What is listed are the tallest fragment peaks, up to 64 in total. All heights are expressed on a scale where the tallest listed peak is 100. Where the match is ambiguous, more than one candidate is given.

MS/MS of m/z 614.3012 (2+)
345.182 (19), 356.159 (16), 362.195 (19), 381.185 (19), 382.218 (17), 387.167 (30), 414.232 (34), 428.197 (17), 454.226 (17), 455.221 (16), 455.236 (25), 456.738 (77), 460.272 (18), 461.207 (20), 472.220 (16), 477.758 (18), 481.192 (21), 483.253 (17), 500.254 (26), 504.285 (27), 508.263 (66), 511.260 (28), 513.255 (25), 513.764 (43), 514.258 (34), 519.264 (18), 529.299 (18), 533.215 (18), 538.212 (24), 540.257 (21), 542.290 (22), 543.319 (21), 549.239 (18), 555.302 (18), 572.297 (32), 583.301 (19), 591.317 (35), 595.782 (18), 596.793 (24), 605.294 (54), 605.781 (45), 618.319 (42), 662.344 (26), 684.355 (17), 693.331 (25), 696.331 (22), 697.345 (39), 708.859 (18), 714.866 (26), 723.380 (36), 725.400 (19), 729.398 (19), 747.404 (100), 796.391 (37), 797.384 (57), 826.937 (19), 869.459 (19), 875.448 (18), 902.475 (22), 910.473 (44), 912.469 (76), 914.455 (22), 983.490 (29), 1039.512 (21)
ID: TSEYGVMLAEK, almost certain
Modified residues: none; Calculated monoisotopic mass: 1226.5853 Da; Intensity explained: 22%; Bond coverage: 6 of 10; Source protein: Small ribosomal subunit protein uS4 (rpsD, A0A076J168); Residues: 44-54; Species: Phocaeicola dorei; Stretches of unproven order: T1-S2, L8-K11
Marked peaks: 747.404 [y7], 605.294 [parent-H2O^2+], 605.781 [parent-NH3^2+], 910.473 [y8], 591.317 [y5], 511.260 [y9-H2O^2+], 538.212 [b5], 481.192 [b4], 1039.512 [y9], 729.398 [y7-H2O], 460.272 [y4]

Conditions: This one is from Phocaeicola dorei CL02T00C15. The sample: strain: CL02T00C15; medium: SAB+ broth. The digest was prepared with trypsin. Tandem mass spectra were obtained on timsTOF Pro.